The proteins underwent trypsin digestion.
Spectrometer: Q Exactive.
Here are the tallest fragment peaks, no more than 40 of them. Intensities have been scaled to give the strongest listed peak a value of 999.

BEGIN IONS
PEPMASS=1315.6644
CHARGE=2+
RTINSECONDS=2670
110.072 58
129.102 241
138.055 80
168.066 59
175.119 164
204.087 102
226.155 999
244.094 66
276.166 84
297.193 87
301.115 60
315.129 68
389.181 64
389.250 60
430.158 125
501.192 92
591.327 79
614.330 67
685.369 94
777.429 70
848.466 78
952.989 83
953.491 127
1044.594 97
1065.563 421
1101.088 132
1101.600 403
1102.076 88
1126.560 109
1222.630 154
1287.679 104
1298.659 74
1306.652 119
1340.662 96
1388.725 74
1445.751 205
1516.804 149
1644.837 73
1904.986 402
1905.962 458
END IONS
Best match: ADNEAPKPYQAGTWGPVASVAMITR
Conf.: secure
PTMs: none
Molecular formula: C116H180N32O36S
Mass error: +7.0 ppm
Matched intensity: 78%
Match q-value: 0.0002
Order not shown by the fragments: A1-D2, P6-K7, P8-Y9, P16-V17, S19-V20, A21-M22
Assignments: {"y1": 175.119, "y2": 276.166, "y3": 389.250, "y5": 591.327, "y7": 777.429, "y8": 848.466, "y10": 1044.594, "y11": 1101.600, "y12": 1287.679, "y13": 1388.725, "y14": 1445.751, "y15": 1516.804, "y16": 1644.837, "y18": 1904.986, "y18²⁺": 952.989, "y20²⁺": 1065.563, "y21²⁺": 1101.088, "y23²⁺": 1222.630, "b3": 301.115, "b4": 430.158, "b5": 501.192, "parent-H2O²⁺": 1306.652, "int PK": 226.155, "int NE": 244.094, "int APK": 297.193, "int NEA": 315.129, "int PYQ": 389.181, "int PKPYQ": 614.330, "int PKPYQA": 685.369, "y18²⁺+i": 953.491}